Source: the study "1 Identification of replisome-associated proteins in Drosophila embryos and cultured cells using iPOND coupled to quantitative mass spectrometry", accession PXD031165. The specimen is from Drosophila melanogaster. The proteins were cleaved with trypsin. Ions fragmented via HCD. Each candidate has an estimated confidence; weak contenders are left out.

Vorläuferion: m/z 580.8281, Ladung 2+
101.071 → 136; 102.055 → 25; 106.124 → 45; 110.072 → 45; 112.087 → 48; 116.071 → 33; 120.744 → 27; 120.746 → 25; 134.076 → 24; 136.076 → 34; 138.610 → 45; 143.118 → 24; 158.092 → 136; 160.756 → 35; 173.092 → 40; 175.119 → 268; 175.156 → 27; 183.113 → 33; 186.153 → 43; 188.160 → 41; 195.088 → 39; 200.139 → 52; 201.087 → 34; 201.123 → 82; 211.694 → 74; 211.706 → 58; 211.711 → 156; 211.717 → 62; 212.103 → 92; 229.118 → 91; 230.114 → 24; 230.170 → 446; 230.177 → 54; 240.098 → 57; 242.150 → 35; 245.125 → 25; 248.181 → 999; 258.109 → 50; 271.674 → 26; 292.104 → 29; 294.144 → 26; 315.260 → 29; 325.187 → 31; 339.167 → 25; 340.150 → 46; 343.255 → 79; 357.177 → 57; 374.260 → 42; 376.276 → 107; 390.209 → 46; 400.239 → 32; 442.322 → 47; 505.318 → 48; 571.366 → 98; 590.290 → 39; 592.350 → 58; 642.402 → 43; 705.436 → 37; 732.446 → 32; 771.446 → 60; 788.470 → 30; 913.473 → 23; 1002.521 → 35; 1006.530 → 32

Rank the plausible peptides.
[TMT6plex]-LVEAEQSR (confident)

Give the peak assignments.
101.071 imm Q | 102.055 imm E | 112.087 imm R-NH3 | 158.092 y1-NH3 | 175.119 y1 | 230.170 cleaved tag | 245.125 y2-NH3 | 315.260 a1 | 343.255 b1 | 390.209 y3 | 442.322 b2 | 571.366 b3 | 590.290 y5 | 642.402 b4 | 771.446 b5

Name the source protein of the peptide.
KIF-binding protein (CG14043, Q9VMX1), residues 334 to 341.

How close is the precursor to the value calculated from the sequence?
The error is +1.4 ppm, given a calculated m/z of 580.8273.